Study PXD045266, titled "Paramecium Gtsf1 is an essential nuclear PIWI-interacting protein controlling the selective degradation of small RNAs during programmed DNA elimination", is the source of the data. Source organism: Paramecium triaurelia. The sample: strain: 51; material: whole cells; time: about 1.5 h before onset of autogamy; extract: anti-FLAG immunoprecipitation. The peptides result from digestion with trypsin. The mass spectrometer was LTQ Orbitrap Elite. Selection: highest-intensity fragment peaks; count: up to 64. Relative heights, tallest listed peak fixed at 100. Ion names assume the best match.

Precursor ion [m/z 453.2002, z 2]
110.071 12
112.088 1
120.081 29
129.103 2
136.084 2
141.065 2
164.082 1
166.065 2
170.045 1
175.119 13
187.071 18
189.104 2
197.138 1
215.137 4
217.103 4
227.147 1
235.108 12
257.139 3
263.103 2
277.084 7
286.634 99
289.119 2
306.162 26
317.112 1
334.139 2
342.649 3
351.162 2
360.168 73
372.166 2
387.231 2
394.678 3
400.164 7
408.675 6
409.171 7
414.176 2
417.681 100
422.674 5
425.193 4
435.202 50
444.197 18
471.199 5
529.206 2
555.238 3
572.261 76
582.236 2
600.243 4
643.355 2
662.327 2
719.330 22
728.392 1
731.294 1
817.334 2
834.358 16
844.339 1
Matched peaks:
imm(H) 110.071
imm(R-17) 112.088
imm(F) 120.081
b2-17 170.045
y1 175.119
b2 187.071
internal-N[Deamidated]F-28 235.108
internal-N[Deamidated]F 263.103
y4^2+ 286.634
y2 306.162
b3-17 317.112
b3 334.139
y5-18^2+ 351.162
y5^2+ 360.168
internal-N[Deamidated]FH 400.164
y6-18^2+ 408.675
y6-17^2+ 409.171
internal-FHE 414.176
y6^2+ 417.681
y3 435.202
prec-18^2+ 444.197
b4 471.199
internal-N[Deamidated]FHE 529.206
y4-17 555.238
y4 572.261
b5-18 582.236
b5 600.243
y5 719.330
y6-17 817.334
y6 834.358
What it could be:
  AN[Deamidated]FHEMR (99%)
Modified residues: deamidation on N2 | Formula: C38H56N12O12S | Theoretical neutral mass: 904.3861 Da | Explained intensity: 91% | Backbone bonds with an ion: 6 of 6 | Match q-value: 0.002 | Residues the ladder does not order: none